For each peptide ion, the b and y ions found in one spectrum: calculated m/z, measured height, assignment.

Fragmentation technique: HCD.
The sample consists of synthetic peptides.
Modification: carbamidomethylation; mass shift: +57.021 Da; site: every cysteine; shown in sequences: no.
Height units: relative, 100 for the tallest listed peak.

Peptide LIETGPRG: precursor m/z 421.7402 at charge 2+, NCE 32
193.611	1% y4++
227.175	11% b2
329.193	3% y3
386.215	12% y4
487.262	34% y5
616.305	100% y6
729.389	16% y7

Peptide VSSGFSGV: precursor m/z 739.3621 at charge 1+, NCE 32
118.086	18% y1
175.108	21% y2
187.108	29% b2
262.140	100% y3
331.161	27% b4
409.208	30% y4
478.230	40% b5
553.262	26% y6
565.262	15% b6
622.283	21% b7
640.294	15% y7

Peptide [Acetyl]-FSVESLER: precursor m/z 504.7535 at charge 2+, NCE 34
175.119	22% y1
277.118	19% b2
304.162	8% y2
376.187	3% b3
417.246	7% y3
504.278	65% y4
633.320	100% y5
732.389	18% y6
819.421	41% y7

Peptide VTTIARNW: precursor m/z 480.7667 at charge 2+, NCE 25
201.123	58% b2
205.097	5% y1
302.171	4% b3
319.140	3% y2
330.185	6% y5++
380.709	13% y6++
415.255	2% b4
431.233	7% y7++
475.241	10% y3
546.278	71% y4
642.393	3% b6
659.362	36% y5
756.436	4% b7
760.410	100% y6
861.458	24% y7

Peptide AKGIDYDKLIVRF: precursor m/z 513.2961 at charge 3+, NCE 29
200.139	13% b2
322.187	3% y2
370.245	1% b4
388.263	7% y6++
421.256	14% y3
445.777	2% y7++
485.272	7% b5
502.774	4% b9++
527.308	13% y8++
534.340	30% y4
559.316	1% b10++
584.822	11% y9++
641.364	4% y10++
647.424	26% y5
669.874	100% y11++
733.922	5% y12++
763.362	7% b7
775.519	6% y6
890.546	3% y7
891.457	3% b8
1053.609	1% y8
1168.636	5% y9

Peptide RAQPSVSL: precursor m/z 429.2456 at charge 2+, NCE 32
132.102	69% y1
219.134	100% y2
228.146	8% b2
270.648	13% b5++
318.202	2% y3
356.204	75% b3
363.698	3% b7++
453.257	2% b4
502.287	4% y5
540.289	72% b5
639.357	74% b6
726.389	37% b7

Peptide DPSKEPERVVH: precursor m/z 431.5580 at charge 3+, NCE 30
156.077	53% y1
213.087	12% b2
255.145	5% y2
255.661	5% y4++
300.119	5% b3
368.709	37% y6++
433.230	12% y7++
497.277	28% y8++
540.793	100% y9++
569.299	7% b10++
589.320	16% y10++
639.357	5% y5
736.410	47% y6
865.453	21% y7

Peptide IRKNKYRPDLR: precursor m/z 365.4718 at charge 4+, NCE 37
175.119	27% y1
250.645	3% y4++
256.669	1% b4++
270.192	8% b2
288.203	100% y2
328.696	5% y5++
398.287	7% b3
403.230	8% y3
410.227	18% y6++
449.265	4% y10+++
474.275	9% y7++
500.283	19% y4
512.330	3% b4
531.296	2% y8++
595.344	2% y9++

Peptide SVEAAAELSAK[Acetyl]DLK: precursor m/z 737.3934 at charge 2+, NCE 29
147.113	27% y1
187.108	73% b2
260.197	15% y2
316.150	53% b3
375.224	21% y3
387.187	40% b4
458.225	17% b5
529.262	12% b6
545.329	22% y4
616.366	36% y5
658.304	8% b7
703.398	85% y6
816.483	69% y7
945.525	70% y8
1016.562	100% y9
1087.599	59% y10
1158.636	32% y11
1287.679	24% y12

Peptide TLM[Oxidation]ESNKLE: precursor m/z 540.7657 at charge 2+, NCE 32
148.060	35% y1
215.139	53% b2
261.145	19% y2
362.174	9% b3
389.239	20% y3
410.697	4% b7++
433.700	26% y7++
490.242	11% y8++
491.217	6% b4
503.282	12% y4
578.249	3% b5
590.314	31% y5
692.292	5% b6
719.357	73% y6
820.387	12% b7
866.392	100% y7
933.471	9% b8
979.477	3% y8

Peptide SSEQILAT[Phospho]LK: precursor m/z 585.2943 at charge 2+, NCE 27
147.113	18% y1
175.071	28% b2
260.197	12% y2
304.114	13% b3
432.173	43% b4
433.741	5% y7++
441.211	29% y3
498.262	6% y8++
512.248	42% y4
541.778	6% y9++
545.257	37% b5
625.332	100% y5
658.341	13% b6
729.378	7% b7
738.416	74% y6
866.475	17% y7
995.517	24% y8

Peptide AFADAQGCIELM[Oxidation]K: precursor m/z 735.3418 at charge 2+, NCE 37
147.113	16% y1
219.113	100% b2
290.150	15% b3
294.148	35% y2
405.177	18% b4
407.232	26% y3
476.214	5% b5
536.275	21% y4
649.359	10% y5
809.390	4% y6
866.411	28% y7
994.470	4% y8
1065.507	7% y9
1180.534	4% y10
1251.571	4% y11